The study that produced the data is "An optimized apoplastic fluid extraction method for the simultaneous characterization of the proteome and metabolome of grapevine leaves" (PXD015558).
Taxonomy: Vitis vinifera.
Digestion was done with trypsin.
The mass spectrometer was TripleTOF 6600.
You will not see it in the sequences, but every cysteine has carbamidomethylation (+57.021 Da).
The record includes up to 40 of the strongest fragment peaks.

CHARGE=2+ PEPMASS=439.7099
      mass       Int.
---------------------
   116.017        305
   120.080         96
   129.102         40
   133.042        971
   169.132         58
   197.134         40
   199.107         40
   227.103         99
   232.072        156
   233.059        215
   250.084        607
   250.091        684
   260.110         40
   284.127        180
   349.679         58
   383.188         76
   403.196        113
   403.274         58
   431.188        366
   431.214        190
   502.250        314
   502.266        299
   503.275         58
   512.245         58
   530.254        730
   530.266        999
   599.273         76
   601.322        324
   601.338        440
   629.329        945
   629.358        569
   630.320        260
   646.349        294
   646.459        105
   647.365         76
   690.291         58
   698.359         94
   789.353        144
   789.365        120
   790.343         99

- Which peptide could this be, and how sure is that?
  VPEGFVCA
Certainty: high, 99%
Runners-up: none in contention

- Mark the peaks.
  {"120.08": "immonium F", "133.04": "immonium C(cam)", "169.13": "a2", "197.13": "b2", "232.07": "y2-H2O", "250.08": "y2", "284.13": "internal PEG", "383.19": "b4", "431.19": "parent-NH3^2+", "502.27": "a5", "503.28": "a5 isotope", "512.25": "b5-H2O", "530.27": "b5", "601.34": "a6", "629.33": "b6", "690.29": "internal PEGFVC", "789.37": "b7"}